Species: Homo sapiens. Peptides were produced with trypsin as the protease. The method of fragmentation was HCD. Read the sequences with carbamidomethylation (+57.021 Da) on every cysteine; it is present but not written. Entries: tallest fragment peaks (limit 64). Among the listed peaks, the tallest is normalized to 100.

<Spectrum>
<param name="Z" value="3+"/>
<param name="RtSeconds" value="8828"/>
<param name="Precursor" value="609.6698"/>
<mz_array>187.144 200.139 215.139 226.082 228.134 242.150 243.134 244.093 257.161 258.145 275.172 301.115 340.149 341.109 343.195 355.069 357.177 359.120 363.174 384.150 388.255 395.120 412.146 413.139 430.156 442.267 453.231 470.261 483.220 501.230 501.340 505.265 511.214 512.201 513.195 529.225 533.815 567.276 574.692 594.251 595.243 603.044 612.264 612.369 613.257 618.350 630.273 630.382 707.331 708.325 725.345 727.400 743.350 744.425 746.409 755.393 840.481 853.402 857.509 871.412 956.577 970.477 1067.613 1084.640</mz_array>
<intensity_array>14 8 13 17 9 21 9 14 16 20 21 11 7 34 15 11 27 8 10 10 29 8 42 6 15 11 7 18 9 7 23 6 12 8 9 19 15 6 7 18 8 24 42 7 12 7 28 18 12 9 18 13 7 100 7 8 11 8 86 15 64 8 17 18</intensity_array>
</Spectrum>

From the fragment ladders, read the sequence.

Since the precursor at m/z 609.6698 has charge 3+, its neutral mass is 1825.988 Da.

y ions in order from the C-terminus, measured from water plus a proton (19.018):
y2 275.172: +256.154 = a mass that would fit K + Q
y3 388.255: +113.083 = L/I
y4 501.340: +113.085 = L/I
y5 630.382: +129.042 = a mass that would fit E
y6 744.425: +114.043 = N
y7 857.509: +113.084 = L/I
y8 956.577: +99.068 = V
y9 1084.640: +128.063 = Q
From the last y ion to the whole peptide (MH+): 742.35 = an open gap

b series (read from the N-terminus; start 1.007, a proton):
b2 244.093: +243.086 = a mass that would fit D + Q, or E + N, or G + W
b3 359.120: +115.027 = D
b4 430.156: +71.036 = A
b5 529.225: +99.069 = V
b6 630.273: +101.048 = T
b7 743.350: +113.077 = L/I
b8 871.412: +128.062 = Q
b9 970.477: +99.065 = V

From these steps alone: (243.086 Da)DAVTLQVLN(129.042 Da)LL(256.154 Da). Any L could be I.

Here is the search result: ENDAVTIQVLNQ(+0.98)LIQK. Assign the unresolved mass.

The gap of 243.086 is EN, calculated 243.086.
The gap of 129.042 is Q(+0.98), calculated 129.043.
The gap of 256.154 is QK, calculated 256.154.
Peptide mass: 1825.979 Da (calculated).

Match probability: 0.98
Fragment assignments: y(2) at 275.172 | y(3) at 388.255 | y(4) at 501.340 | y(5) at 630.382 | y(6) at 744.425 | y(7) at 857.509 | y(8) at 956.577 | y(9) at 1084.640 | b(2) at 244.093 | b(3) at 359.120 | b(4) at 430.156 | b(5) at 529.225 | b(6) at 630.273 | b(7) at 743.350 | b(8) at 871.412 | b(9) at 970.477 | y(2)-H2O at 257.161 | y(2)-NH3 at 258.145 | y(6)-NH3 at 727.400 | y(7)-NH3 at 840.481 | y(9)-NH3 at 1067.613 | b(2)-H2O at 226.082 | b(3)-H2O at 341.109 | b(4)-H2O at 412.146 | b(5)-H2O at 511.214 | b(5)-NH3 at 512.201 | b(6)-H2O at 612.264 | b(7)-H2O at 725.345 | b(8)-H2O at 853.402 | a(5) at 501.230 | internal TI-CO at 187.144 | internal QV-CO at 200.139 | internal TI at 215.139 | internal QV at 228.134 | internal IQ at 242.150 | internal Q(+0.98)L at 243.134 | internal NDA at 301.115 | internal TIQ at 343.195 | internal LNQ(+0.98) at 357.177 | internal VTIQ at 442.267 | internal LNQ(+0.98)L at 470.261